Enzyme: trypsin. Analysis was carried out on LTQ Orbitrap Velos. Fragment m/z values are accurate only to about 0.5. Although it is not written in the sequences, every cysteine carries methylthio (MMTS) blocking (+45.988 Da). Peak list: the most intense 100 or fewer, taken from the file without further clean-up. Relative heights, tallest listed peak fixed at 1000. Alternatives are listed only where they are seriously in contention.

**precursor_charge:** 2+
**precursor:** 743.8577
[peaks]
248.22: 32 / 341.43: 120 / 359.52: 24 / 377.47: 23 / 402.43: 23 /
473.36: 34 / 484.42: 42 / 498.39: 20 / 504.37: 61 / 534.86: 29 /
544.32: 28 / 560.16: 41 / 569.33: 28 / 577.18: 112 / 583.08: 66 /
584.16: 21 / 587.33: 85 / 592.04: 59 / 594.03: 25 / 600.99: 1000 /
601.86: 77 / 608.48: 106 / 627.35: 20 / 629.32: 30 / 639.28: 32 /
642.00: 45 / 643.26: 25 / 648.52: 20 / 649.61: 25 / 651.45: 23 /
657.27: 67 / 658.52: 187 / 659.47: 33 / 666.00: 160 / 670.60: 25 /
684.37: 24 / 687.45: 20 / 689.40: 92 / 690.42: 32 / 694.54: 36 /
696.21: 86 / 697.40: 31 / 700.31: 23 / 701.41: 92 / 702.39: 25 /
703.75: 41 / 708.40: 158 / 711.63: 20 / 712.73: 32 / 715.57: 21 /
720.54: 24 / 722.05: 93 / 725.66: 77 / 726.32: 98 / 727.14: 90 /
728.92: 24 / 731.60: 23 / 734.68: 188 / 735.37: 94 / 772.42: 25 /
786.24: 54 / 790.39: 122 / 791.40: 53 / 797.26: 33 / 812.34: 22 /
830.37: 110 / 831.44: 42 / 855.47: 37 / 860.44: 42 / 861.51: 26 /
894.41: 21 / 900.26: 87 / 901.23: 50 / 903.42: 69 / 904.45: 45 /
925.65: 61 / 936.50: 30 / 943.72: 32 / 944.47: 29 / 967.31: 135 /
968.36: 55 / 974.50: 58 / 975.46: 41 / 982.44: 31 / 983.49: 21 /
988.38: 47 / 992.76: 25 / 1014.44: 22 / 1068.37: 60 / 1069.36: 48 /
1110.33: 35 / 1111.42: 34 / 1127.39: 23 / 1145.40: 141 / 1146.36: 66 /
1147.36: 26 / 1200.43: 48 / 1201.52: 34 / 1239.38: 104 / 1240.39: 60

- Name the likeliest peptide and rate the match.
  1. GVDFTHENPLETK | 90%

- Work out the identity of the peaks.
  y2+	248.22
y5+	587.33
y6+	701.41
y7+	830.37
y8+	967.31
y9+	1068.37
y10++	608.48
y11++	666.00
b6+	657.27
b7+	786.24
b8+	900.26
b10+	1110.33
b11+	1239.38
y7-H2O+	812.34
b6-H2O+	639.28
parent-H2O++	734.68
y6+ isotope	702.39
y7+ isotope	831.44
b8+ isotope	901.23
y8+ isotope	968.36
y9+ isotope	1069.36
b11+ isotope	1240.39

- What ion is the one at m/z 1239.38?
  Ion: b11+. m/z: 1239.38. Corresponds to the first 11 residues (GVDFTHENPLE), charge 1+.